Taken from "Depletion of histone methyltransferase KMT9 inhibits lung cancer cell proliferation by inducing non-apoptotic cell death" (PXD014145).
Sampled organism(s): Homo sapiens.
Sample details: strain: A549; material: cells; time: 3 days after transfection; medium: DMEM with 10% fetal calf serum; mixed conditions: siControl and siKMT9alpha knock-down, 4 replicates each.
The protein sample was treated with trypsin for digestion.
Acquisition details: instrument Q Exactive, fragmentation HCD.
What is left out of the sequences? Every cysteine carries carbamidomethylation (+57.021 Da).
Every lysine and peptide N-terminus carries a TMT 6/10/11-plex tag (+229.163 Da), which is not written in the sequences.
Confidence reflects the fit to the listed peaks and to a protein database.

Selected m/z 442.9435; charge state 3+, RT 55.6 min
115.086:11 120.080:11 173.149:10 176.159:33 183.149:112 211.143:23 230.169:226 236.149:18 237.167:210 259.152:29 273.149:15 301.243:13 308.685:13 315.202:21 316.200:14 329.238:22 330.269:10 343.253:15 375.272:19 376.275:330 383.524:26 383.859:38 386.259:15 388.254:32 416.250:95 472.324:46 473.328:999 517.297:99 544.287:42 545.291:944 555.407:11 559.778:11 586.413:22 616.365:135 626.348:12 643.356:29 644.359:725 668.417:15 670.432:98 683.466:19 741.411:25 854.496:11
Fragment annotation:
376.28,y1
473.33,y2
237.17,y2 2+
586.41,y3
683.47,y4
416.25,b1
545.29,b2
644.36,b3
741.41,b4
854.50,b5
626.35,b3-H2O
388.25,a1
517.30,a2
616.37,a3
183.15,int(PL-CO)
211.14,int(PL)
230.17,tag ion
Best candidate: WEVPLPK (99%)
Precursor error: -2.0 ppm | Matched intensity: 87% | Protein's organism: Homo sapiens | Precursor neutral mass: 1325.809 Da